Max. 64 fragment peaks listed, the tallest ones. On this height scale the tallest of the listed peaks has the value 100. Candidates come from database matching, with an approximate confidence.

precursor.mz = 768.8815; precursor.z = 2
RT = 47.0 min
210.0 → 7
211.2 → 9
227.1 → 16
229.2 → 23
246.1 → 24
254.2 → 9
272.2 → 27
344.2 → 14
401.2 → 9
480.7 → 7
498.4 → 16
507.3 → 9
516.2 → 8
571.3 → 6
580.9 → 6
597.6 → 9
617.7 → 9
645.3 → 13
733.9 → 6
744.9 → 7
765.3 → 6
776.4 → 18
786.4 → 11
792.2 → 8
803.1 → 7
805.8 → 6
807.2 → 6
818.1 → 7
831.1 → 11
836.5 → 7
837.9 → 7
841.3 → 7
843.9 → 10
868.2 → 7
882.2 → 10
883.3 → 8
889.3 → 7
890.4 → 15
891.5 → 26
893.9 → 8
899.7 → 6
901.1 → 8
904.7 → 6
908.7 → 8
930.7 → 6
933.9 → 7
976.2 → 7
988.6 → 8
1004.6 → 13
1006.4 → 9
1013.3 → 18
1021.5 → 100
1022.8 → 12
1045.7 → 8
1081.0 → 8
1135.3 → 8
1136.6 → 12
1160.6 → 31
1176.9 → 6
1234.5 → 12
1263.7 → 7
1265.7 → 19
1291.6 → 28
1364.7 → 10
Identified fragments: 246.1 y2; 1021.5 y8; 1136.6 y9; 1265.7 y10; 1364.7 y11; 272.2 b3; 401.2 b4; 516.2 b5; 1160.6 b10; 580.9 b10(2+); 1291.6 b11; 229.2 y2-NH3; 254.2 b3-H2O; 1263.7 a11; 498.4 b5-H2O or b9-H2O(2+); 507.3 y4-NH3 or b9(2+)
Candidate: TAVEDPRIMFMNL (confident)
Monoisotopic mass: 1535.7476 Da | Mass error: +0.5 ppm | Bonds covered: 6 of 12 | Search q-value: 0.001 | Protein: Dihydrolipoyllysine-residue succinyltransferase component of 2-oxoglutarate dehydrogenase complex, mitochondrial (dlst-1, O45148) | Location: 451-463 | Precursor neutral mass: 1535.748 Da | Order not shown by the fragments: T1-A2, P6-F10, N12-L13

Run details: Biological source: Caenorhabditis elegans. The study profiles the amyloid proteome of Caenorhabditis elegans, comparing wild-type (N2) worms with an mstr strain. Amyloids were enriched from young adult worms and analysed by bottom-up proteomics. The protein sample was treated with trypsin for digestion. Spectra were acquired by HCD fragmentation; the instrument was Orbitrap Fusion Lumos. The fragment scans are low resolution (about ±0.5 m/z).